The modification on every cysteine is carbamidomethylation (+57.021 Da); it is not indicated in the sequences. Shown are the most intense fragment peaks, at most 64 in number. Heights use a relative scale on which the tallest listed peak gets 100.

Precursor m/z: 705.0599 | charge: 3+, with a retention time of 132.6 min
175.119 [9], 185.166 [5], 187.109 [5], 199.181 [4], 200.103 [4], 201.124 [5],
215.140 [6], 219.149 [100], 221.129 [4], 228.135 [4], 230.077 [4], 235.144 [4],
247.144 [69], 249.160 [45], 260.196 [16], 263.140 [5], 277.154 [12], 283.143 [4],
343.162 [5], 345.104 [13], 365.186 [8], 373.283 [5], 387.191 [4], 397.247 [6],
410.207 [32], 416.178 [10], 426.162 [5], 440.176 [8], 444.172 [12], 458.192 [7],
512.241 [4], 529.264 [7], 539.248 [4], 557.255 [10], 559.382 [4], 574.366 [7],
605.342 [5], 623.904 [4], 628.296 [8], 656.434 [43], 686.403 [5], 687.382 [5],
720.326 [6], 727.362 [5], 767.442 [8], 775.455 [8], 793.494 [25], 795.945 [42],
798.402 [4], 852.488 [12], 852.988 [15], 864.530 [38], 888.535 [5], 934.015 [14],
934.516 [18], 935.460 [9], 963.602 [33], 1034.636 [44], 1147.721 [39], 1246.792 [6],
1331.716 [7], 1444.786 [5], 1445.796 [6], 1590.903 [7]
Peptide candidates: {"FVYLGGDDVLAVAHPSVILK": "99%"}
Theoretical neutral mass: 2112.1619 Da
Precursor mass error: -1.9 ppm
Matched intensity: 78%
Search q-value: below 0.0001
Neutral mass: 2112.158 Da
Assigned peaks:
219.149	a2
247.144	b2
249.160	internal YL-CO
1034.636	y10
656.434	y6
795.945	y16 2+
1147.721	y11
864.530	y8
963.602	y9
410.207	b3
793.494	y7
934.516	y18 2+ M+1
260.196	y2
852.988	y17 2+ M+1
934.015	y18 2+
345.104	internal GGDD
852.488	y17 2+
277.154	internal YL
767.442	y15 2+
1590.903	y16
574.366	y11 2+
397.247	y7 2+
1246.792	y12
263.140	internal VY
373.283	y3
343.162	internal LGGD
187.109	internal SV
235.144	internal VY-CO
623.904	y12 2+
559.382	y5
228.135	internal LGG
230.077	internal GGD

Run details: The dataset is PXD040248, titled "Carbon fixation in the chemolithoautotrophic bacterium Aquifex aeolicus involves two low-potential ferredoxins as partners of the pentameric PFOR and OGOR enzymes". Sample source (organism): Aquifex aeolicus. The sample: strain: VF5; material: cells; medium: SME mineral medium with thiosulfate under H2/CO2; time: late exponential phase; extract: total protein extract (5% SDS), S-Trap digestion. The proteins were cleaved with trypsin. How were the spectra acquired? On Q Exactive, using HCD.